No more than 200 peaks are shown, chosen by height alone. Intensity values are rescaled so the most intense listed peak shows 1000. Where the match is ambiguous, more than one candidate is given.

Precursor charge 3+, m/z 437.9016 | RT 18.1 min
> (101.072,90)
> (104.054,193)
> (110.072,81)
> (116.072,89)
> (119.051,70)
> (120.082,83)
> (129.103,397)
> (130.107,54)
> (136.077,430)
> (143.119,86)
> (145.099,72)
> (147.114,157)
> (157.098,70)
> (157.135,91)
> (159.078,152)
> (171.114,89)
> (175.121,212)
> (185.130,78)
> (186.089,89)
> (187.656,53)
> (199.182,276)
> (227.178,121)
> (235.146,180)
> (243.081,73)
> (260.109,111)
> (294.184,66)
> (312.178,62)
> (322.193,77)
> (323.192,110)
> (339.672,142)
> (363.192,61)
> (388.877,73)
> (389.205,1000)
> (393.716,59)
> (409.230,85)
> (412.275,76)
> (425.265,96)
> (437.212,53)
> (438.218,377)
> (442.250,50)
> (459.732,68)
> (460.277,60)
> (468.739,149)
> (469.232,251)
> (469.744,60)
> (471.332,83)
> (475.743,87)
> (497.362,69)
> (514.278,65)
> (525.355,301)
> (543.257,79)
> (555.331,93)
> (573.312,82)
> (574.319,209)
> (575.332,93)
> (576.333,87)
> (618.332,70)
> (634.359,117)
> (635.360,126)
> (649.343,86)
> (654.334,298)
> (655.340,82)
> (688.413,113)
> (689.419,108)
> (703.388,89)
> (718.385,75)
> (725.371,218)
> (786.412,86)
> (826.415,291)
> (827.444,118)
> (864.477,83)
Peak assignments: y1 +R 175.121 | y2 +H 312.178 | y3 +I 425.265 | y6 +GGD 654.334 | y7 +A 725.371 | y7++ 363.192 | y8 +T 826.415 | y10++ +MQ 543.257 | b2 +LL 227.178 | y9-H2O++ 468.739 | y9-NH3++ 469.232 | a2 199.182 | AGG internal 186.089 | immonium Q 101.072 | immonium M 104.054 | immonium H 110.072 | y6 13C 655.340
Possible sequences:
  LLMQTAGGDIHR: confident, 99%
Modified residues: none; Formula: C55H94N18O17S; Precursor error: +4.9 ppm; Intensity explained: 28%; Backbone bonds with an ion: 7 of 11; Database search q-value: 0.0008; Protein: Fis family transcriptional regulator (C3Y92_08745, A0A4P6HQ31); Neutral mass: 1310.683 Da

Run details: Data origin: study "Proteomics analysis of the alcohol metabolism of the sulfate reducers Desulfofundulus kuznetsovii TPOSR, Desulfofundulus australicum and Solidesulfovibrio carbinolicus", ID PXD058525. The proteins were cleaved with trypsin. Spectra were acquired by HCD fragmentation; the instrument was Orbitrap Exploris 480.